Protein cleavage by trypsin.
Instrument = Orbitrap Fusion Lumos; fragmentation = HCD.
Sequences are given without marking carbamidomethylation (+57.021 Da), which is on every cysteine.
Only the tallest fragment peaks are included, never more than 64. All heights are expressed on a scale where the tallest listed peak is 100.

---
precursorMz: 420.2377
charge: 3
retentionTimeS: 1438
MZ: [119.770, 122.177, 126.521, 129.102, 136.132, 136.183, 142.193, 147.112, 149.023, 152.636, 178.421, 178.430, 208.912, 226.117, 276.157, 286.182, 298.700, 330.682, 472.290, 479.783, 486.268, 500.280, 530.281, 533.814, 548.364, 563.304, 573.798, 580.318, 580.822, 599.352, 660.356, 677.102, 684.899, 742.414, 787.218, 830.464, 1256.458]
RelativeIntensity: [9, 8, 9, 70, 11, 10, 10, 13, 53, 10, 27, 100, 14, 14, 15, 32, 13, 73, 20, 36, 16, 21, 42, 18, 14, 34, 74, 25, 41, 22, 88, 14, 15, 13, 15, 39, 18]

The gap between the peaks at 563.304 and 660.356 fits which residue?
The distance between the peaks is 97.052, which fits the residue mass of proline (P), 97.053.

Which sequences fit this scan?
VSNKGLPSSIEK
Probability: 99%
Other candidates: none close

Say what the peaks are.
y1-H2O (129.102) | y1 (147.112) | y2 (276.157) | y6^2+ (330.682) | y9^2+ (479.783) | b5 (486.268) | y5 (563.304) | y11^2+ (580.318) | b6 (599.352) | y6 (660.356) | y8 (830.464)